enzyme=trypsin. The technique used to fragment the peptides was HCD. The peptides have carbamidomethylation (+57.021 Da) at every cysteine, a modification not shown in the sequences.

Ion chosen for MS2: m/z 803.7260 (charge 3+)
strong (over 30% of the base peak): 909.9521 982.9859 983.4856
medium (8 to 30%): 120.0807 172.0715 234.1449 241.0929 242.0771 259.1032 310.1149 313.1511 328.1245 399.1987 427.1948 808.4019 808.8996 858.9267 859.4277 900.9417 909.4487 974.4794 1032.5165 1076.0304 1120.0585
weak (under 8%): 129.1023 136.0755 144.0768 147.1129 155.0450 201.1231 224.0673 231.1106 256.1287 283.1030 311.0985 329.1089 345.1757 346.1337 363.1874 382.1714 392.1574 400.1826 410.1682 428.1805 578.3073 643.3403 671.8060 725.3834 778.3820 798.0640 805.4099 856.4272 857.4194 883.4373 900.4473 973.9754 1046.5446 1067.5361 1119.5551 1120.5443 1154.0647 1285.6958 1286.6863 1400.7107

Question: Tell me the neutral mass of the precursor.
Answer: Using (m/z − 1.00728) × 3, the mass is 2408.156 Da.

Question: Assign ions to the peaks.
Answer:
y1 +K	147.1129
y2 +S	234.1449
y3 +E	363.1874
y5 +SK	578.3073
y6 +F	725.3834
y7 +M	856.4272
y11	1285.6958
y11++	643.3403
y12 +D	1400.7107
y14++ +SQ	808.4019
y15++ +T	858.9267
y16++ +T	909.4487
y17++ +F	982.9859
y18++ +V	1032.5165
y19++ +S	1076.0304
y20++ +S	1119.5551
b2 +NG	172.0715
b3 +S	259.1032
b4 +S	346.1337
y1-H2O	129.1023
y3-H2O	345.1757
y16-H2O++	900.4473
y16-NH3++	900.9417
y17-H2O++	973.9754
y17-NH3++	974.4794
b2-NH3	155.0450
b3-H2O	241.0929
b3-NH3	242.0771
b4-H2O	328.1245
b4-NH3	329.1089
b5-H2O	427.1948
b5-NH3	428.1805
a2	144.0768
a3	231.1106
imm F	120.0807
y14++ isotope	808.8996
y15++ isotope	859.4277
y16++ isotope	909.9521
y17++ isotope	983.4856

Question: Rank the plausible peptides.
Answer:
- NGSSVFTTSQDSTLKMFSKESK: 99%